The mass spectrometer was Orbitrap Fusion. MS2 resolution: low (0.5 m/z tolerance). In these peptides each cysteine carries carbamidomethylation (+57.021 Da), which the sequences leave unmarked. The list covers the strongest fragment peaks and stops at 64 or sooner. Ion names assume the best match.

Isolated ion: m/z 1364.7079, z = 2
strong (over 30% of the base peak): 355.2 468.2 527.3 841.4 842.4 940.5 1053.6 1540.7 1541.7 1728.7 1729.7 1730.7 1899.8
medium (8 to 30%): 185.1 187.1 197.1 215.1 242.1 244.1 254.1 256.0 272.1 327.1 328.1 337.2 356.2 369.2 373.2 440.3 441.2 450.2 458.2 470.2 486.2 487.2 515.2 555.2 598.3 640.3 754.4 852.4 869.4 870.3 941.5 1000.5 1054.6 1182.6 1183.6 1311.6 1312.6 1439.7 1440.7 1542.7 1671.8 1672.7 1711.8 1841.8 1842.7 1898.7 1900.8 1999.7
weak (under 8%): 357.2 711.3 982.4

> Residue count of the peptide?
Peptide length = 26 residues.

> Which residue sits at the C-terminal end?
R (arginine).

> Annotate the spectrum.
185.1 y1 | 244.1 a3 | 254.1 b3-H2O | 256.0 y2 | 272.1 b3 | 355.2 b4-H2O | 356.2 b4-H2O M+1 | 369.2 y3 | 373.2 b4 | 458.2 a5 | 468.2 b5-H2O | 470.2 y4 | 486.2 b5 | 527.3 y5 | 640.3 y6 | 711.3 b7-H2O | 754.4 y7 | 841.4 y8 | 842.4 y8 M+1 | 869.4 b9-H2O | 940.5 y9 | 941.5 y9 M+1 | 982.4 b10-H2O | 1000.5 b10 | 1053.6 y10 | 1054.6 y10 M+1 | 1182.6 y11 | 1183.6 y11 M+1 | 1311.6 y12 | 1312.6 y12 M+1 | 1439.7 y13 | 1440.7 y13 M+1 | 1540.7 y14 | 1541.7 y14 M+1 | 1671.8 y15 | 1672.7 y15 M+1 | 1711.8 y16-NH3 | 1728.7 y16 | 1729.7 y16 M+1 | 1841.8 y17 | 1842.7 y17 M+1

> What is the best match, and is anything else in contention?
GTITIQDTGIGMTQEELVSNLGTIAR(+10) - 0.99

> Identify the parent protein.
Heat shock protein 75 kDa, mitochondrial (TRAP1, Q12931), residues 152 to 177.